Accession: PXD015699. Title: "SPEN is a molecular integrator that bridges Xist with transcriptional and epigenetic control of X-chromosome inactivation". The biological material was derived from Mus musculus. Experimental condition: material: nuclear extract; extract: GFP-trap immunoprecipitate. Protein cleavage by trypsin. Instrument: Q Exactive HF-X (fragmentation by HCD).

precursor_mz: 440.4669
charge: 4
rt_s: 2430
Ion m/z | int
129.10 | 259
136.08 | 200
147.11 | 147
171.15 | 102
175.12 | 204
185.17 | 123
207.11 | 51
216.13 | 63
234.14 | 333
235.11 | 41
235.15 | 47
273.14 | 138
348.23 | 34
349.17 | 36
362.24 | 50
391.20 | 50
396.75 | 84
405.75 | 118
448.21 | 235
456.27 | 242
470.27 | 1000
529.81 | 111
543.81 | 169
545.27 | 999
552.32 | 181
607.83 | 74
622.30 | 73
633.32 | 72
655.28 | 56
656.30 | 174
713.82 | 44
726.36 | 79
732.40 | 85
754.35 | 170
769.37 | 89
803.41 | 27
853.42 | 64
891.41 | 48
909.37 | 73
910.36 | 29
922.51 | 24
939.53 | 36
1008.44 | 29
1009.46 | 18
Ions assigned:
- y1, 147.11
- y2, 234.14
- y3, 349.17
- y6, 622.30
- y7, 769.37
- b6, 754.35
- b7, 853.42
- y1-H2O, 129.10
- y2-H2O, 216.13
- a2, 235.15
- a6, 726.36
- imm Y, 136.08
First choice: VYRYDGVHFSVSDSK
How sure: 99%
Formula: C79H115N21O25
Error: +0.7 ppm
Share of listed intensity explained: 25%
Bonds covered: 7 of 14
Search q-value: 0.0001
Protein's organism: Mus musculus
Neutral mass: 1757.838 Da
Order not fixed by the main ion series: V1-G6, S10-S12